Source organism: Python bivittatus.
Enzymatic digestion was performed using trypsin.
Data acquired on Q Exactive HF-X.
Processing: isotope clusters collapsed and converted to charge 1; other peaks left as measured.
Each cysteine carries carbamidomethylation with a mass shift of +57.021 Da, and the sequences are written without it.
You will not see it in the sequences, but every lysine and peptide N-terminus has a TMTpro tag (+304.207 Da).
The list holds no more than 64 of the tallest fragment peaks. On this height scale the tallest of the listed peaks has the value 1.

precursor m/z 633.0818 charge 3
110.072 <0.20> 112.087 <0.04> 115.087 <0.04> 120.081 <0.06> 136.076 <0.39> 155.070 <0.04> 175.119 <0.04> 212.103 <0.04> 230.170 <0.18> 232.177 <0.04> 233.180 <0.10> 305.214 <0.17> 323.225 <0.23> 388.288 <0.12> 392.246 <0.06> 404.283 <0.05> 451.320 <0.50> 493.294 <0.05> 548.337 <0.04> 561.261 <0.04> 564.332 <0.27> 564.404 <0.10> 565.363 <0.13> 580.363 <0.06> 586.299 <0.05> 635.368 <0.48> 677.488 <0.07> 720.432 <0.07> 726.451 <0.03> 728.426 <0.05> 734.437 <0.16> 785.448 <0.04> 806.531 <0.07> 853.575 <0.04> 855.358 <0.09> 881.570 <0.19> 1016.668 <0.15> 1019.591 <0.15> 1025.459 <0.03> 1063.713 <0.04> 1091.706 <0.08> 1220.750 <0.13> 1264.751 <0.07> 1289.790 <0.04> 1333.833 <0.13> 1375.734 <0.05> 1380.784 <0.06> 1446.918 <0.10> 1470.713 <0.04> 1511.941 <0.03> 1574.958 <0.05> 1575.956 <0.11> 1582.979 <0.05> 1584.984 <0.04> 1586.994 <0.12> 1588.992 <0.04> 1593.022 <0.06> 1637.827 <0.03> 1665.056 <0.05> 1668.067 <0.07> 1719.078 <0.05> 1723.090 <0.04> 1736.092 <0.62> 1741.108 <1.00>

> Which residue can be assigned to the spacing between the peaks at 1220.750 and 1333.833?
That is a gap of 113.083, so it matches leucine or isoleucine (L/I) (residue mass 113.084).

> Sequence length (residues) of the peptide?
It contains 9 residues.

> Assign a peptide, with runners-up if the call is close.
SGKPIELLK
Reliability: very strong, 99%

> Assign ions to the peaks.
y1 451.320
y2 564.404
y3 677.488
y4 806.531
y6 1016.668
b1 392.246
b3 881.570
b5 1091.706
b6 1220.750
b7 1333.833
b8 1446.918
a3 853.575
a5 1063.713
tag ion 305.214

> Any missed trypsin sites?
No site was missed.

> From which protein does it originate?
transketolase (TKT, A0A9F2Q3H8), residues 548 to 556.